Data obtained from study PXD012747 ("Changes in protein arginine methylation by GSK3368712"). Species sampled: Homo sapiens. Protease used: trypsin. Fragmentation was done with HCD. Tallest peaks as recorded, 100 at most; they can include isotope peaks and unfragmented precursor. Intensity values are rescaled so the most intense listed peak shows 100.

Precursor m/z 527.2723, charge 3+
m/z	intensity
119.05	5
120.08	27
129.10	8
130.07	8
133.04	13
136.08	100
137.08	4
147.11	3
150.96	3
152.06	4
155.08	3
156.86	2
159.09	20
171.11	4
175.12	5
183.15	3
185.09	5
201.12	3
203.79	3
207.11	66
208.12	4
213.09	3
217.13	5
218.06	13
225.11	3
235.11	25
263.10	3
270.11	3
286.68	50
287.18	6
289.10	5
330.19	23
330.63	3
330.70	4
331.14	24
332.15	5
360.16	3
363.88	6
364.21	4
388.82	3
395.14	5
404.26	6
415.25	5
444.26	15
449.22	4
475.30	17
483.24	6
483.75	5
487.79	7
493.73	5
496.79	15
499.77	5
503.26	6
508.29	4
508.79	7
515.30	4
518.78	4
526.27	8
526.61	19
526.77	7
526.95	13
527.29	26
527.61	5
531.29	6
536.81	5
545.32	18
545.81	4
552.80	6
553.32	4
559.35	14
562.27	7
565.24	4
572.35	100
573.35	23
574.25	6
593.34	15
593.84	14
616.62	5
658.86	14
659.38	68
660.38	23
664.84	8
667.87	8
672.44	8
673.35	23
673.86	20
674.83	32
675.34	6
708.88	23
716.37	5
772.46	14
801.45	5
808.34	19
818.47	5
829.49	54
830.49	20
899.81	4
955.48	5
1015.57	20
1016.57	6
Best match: YAC[Carbamidomethyl]GLWGLSPASR[Methyl]K, 0.99
Molecular formula: C71H110N20O19S
Monoisotopic mass: 1578.7977 Da
Error: -1.7 ppm
Bonds covered: 11 of 13
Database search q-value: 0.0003
Species: Homo sapiens
Precursor neutral mass: 1578.795 Da
Order not fixed by the main ion series: G4-L5, S12-R13
Peaks accounted for:
mz,ion
136.08,imm Y
572.35,y5
659.38,y6
207.11,a2
829.49,y8
286.68,y5²⁺
235.11,b2
331.14,C[Carbamidomethyl]GL internal
330.19,y6²⁺
673.35,y12²⁺
573.35,y5 13C
708.88,y13²⁺
660.38,y6 13C
159.09,imm W
1015.57,y9
673.86,y12²⁺ 13C
830.49,y8 13C
808.34,b7
475.30,y4
593.34,y11²⁺
593.84,y11²⁺ 13C
772.46,y7
133.04,imm C(cam)
218.06,C[Carbamidomethyl]G internal
664.84,y12-NH3²⁺
129.10,y1-H2O
287.18,y5²⁺ 13C
404.26,y3
1016.57,y9 13C
289.10,AC[Carbamidomethyl]G internal
499.77,y9-NH3²⁺
332.15,C[Carbamidomethyl]GL internal 13C
395.14,b3
415.25,y8²⁺
185.09,SP internal
508.29,y9²⁺
330.70,y6²⁺ 13C
565.24,b5
171.11,GL internal
208.12,a2 13C
137.08,imm Y 13C
201.12,LS internal
147.11,y1